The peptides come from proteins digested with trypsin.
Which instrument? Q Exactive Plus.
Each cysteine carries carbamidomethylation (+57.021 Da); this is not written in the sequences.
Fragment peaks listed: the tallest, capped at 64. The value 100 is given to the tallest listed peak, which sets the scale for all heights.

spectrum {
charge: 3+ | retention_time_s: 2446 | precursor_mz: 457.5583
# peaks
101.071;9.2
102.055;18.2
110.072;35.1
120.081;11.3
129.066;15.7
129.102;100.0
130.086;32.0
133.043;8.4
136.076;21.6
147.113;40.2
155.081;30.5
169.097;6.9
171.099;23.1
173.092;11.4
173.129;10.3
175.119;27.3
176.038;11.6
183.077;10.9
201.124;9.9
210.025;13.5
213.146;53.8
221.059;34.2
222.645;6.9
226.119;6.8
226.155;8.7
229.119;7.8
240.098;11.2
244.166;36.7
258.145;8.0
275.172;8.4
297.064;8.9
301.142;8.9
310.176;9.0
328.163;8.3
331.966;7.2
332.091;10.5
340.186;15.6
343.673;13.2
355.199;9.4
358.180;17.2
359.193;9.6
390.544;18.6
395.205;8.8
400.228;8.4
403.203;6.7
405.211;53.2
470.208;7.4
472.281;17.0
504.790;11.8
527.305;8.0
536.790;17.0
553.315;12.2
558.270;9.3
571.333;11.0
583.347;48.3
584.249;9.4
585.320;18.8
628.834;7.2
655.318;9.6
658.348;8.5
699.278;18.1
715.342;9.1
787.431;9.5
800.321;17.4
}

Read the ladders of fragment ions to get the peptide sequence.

The precursor, m/z 457.5583 with charge state 3+, has neutral mass 1369.653 Da.

For the y series, read from the C-terminus and start from water plus a proton (19.018):
y1 147.113: +128.095 = K
y2 310.176: +163.063 = Y
y3 470.208: +160.032 = C(+57.02)
y4 584.249: +114.041 = N
y5 699.278: +115.029 = D
y6 800.321: +101.043 = T
Last y ion to whole peptide (MH+): 570.34 = a stretch that the mass alone does not identify

b-ion ladder, read starting at the N-terminus, from a single proton (1.007):
b(n) 359.193: +358.186 = a stretch that the mass alone does not identify
b(n) 472.281: +113.088 = L/I
b(n) 787.431: +315.150 = a stretch that the mass alone does not identify

The complement of y 800.321 lies 99.07 from b 472.281: V

The steps fix (358.186 Da)LVTDNCYK, where a mass stands for residues that they leave open. Leu and Ile weigh the same, so both are written L.

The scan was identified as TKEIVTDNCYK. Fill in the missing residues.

The gap of 358.186 is TKE, calculated 358.185.
The peptide's calculated mass is 1369.655 Da.

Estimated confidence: 0.99
Ion assignments: 102.055 -> Imm-E | 129.102 -> y1-H2O | 130.086 -> y1-NH3 | 133.043 -> Imm-C(cam) | 136.076 -> Imm-Y | 147.113 -> y1 | 310.176 -> y2 | 359.193 -> b3 | 470.208 -> y3 | 472.281 -> b4 | 584.249 -> y4 | 699.278 -> y5 | 787.431 -> b7 | 800.321 -> y6